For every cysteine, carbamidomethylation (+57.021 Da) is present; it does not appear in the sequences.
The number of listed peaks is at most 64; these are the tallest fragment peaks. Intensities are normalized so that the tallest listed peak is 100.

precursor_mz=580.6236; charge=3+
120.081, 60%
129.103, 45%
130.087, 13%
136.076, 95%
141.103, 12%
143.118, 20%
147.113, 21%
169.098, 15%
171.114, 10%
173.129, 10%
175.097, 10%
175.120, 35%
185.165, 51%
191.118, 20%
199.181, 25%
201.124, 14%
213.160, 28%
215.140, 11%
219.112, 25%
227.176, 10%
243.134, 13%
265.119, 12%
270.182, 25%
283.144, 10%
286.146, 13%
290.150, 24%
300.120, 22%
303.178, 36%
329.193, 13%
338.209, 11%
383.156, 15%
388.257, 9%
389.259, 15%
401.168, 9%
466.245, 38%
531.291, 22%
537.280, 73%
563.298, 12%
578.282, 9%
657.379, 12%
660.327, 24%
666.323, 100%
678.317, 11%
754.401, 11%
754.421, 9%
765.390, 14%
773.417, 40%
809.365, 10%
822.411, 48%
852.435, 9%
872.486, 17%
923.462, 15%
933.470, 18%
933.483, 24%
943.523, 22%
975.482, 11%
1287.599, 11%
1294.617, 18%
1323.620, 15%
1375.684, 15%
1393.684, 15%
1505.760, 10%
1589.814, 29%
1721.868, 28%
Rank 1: VLGFPSDTTGVEAYGAR
Conf.: 99%
PTMs: none
Molecular formula: C77H118N20O26
Monoisotopic mass: 1738.8526 Da
Matched intensity: 49%
Cleavages seen: 11 of 16
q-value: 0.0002
Protein: Trehalose-6-phosphate phosphatase (SMACR_07606, A0A8S9A197)
Species: Sordaria macrospora
Stretches of unproven order: V1-L2, P5-T8, G15-A16
Peaks accounted for: 666.32 -> y6; 136.08 -> Imm-Y; 537.28 -> y5; 120.08 -> Imm-F; 185.17 -> a2; 822.41 -> y8; 466.25 -> y4; 303.18 -> y3; 175.12 -> y1; 213.16 -> b2; 270.18 -> b3; 300.12 -> internal-PSD; 143.12 -> internal-LG-CO; 923.46 -> y9; 1323.62 -> y13; 765.39 -> y7; 975.48 -> b10; 171.11 -> internal-LG; 401.17 -> internal-PSDT

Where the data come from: Taxon: Sordaria macrospora. Mycelium ground in liquid nitrogen, lysed, SDS-denatured; biotinylated proteins enriched on Strep-Tactin Sepharose, short SDS-PAGE, in-gel trypsin digest, C18 StageTips; nanoLC C18 50 cm, Q Exactive HF, HCD, label-free quantification (MaxQuant). Conditions of this sample: material: mycelium; medium: Sordaria Westergaard's medium with 50 nM biotin and 40 mg/L arginine; time: 4 days growth; treatment: biotin boost 10 µM, 30 min; extract: biotin affinity purification (Strep-Tactin). The sample was digested using trypsin. The instrument was Q Exactive HF. Peaks come from MaxQuant's processed lists, in which most multiply charged fragments are given as 1+.